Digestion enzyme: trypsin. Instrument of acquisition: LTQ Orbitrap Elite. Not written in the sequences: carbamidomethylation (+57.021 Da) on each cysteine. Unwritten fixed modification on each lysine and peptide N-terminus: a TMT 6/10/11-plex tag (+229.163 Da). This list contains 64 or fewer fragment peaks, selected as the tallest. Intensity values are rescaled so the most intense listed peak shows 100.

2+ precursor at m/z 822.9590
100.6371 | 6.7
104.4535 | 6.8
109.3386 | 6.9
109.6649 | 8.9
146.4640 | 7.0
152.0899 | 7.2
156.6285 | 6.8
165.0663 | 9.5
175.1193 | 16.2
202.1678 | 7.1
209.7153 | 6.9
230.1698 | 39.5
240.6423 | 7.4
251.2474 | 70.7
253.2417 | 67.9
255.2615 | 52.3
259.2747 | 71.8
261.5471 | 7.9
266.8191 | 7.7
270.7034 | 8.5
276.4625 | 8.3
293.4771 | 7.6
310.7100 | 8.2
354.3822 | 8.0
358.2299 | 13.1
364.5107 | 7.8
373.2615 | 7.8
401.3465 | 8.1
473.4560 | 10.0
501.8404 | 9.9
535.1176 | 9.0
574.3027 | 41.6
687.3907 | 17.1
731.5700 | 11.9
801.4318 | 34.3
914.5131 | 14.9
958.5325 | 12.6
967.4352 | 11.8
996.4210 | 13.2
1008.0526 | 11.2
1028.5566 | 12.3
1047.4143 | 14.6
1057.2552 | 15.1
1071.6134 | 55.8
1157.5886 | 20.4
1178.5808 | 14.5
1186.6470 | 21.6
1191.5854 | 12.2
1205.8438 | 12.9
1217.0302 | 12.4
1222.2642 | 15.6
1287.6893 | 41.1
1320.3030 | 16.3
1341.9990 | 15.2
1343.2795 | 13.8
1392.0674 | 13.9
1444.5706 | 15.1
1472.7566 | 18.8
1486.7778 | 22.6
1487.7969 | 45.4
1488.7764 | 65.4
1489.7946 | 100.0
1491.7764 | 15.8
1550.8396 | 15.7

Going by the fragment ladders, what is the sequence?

Neutral precursor mass: 1643.903 Da, from m/z 822.9590 at charge 2+.

Series: y; read from: C-terminus; start: water plus a proton (19.018):
y1 175.1193: +156.1015 = R
y? 958.5325: +783.4132 = residues left unassigned
y? 1071.6134: +113.0809 = L/I
y? 1186.6470: +115.0336 = D
y? 1287.6893: +101.0423 = T
Last y ion to MH+: 357.22 = Q with the terminal +229.16

b ions, from the N-terminus, starting at a proton (1.007):
b1 358.2299: +357.2226 = Q with the terminal +229.16
b3 574.3027: +216.0728 = a gap that may be D + T, or E + S (this step gives no order)
b4 687.3907: +113.0880 = L/I
b5 801.4318: +114.0411 = N
b6 914.5131: +113.0813 = L/I
b7 1028.5566: +114.0435 = N
b8 1157.5886: +129.0320 = E

b 1157.5886 plus y 175.1193 differs from the neutral mass plus two protons by 313.21 = residues left unassigned

Reading, N- to C-terminus: QTDLNLNE(313.21 Da)R (unresolved stretches are given as masses). Any L could be I.

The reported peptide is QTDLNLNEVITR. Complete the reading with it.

Gap 313.21 -> VIT (313.200)
Total: 1643.905 Da calculated, 1643.903 Da from the precursor.

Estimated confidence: high, 99%
Marked peaks: y1 +R (175.1193) | y8 (958.5325) | y9 +L (1071.6134) | y10 +D (1186.6470) | y11 +T (1287.6893) | b1 +Q (358.2299) | b3 +TD (574.3027) | b4 +L (687.3907) | b5 +N (801.4318) | b6 +L (914.5131) | b7 +N (1028.5566) | b8 +E (1157.5886) | tag ion (230.1698)